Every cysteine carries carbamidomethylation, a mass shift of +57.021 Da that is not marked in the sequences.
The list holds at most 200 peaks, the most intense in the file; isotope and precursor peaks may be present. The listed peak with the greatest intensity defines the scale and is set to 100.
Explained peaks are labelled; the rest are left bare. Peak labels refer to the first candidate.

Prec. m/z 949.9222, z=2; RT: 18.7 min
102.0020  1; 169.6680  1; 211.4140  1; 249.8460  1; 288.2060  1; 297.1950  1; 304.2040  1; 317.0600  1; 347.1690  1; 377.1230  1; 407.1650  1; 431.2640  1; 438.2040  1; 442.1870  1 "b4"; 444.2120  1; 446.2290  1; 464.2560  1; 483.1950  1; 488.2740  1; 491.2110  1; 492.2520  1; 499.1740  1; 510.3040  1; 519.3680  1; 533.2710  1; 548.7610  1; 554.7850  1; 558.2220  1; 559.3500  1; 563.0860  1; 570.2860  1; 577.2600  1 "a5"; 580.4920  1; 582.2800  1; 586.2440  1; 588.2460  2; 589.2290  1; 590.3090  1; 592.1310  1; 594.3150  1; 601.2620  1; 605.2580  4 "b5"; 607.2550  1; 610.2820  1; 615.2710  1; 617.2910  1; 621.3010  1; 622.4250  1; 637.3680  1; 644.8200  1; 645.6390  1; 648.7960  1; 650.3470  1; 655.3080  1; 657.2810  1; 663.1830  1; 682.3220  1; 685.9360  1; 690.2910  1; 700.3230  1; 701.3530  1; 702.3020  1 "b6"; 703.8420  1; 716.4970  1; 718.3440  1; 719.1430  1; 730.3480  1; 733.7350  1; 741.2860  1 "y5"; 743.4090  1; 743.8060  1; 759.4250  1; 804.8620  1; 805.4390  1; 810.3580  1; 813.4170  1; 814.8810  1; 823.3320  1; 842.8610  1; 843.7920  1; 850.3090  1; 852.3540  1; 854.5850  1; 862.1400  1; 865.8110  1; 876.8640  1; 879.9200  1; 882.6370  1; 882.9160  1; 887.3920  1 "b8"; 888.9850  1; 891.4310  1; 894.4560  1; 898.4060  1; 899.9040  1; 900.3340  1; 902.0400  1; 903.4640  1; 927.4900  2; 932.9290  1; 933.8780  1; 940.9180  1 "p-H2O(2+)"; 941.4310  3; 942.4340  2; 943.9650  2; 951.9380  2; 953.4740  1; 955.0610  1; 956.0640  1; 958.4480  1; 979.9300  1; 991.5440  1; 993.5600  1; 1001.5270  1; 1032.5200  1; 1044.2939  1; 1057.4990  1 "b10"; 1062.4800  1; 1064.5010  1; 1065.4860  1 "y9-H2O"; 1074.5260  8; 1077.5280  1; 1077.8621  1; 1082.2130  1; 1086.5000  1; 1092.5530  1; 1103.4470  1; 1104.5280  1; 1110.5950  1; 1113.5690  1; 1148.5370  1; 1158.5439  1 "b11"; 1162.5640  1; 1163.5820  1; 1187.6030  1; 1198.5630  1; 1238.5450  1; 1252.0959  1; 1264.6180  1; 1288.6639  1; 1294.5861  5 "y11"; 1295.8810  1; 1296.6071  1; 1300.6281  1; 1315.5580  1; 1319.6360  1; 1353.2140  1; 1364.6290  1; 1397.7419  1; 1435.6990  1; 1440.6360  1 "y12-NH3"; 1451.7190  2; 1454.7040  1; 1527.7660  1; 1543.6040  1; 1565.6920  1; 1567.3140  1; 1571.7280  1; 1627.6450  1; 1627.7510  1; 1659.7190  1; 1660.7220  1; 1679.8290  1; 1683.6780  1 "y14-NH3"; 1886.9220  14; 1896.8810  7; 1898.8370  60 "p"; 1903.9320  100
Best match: TPENYPNAGLTENYCR, about even, 60%
Observed mass: 1897.830 Da

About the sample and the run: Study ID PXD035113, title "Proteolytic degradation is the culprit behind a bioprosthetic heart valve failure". Species: Homo sapiens. The digestion used trypsin. Instrument: maXis.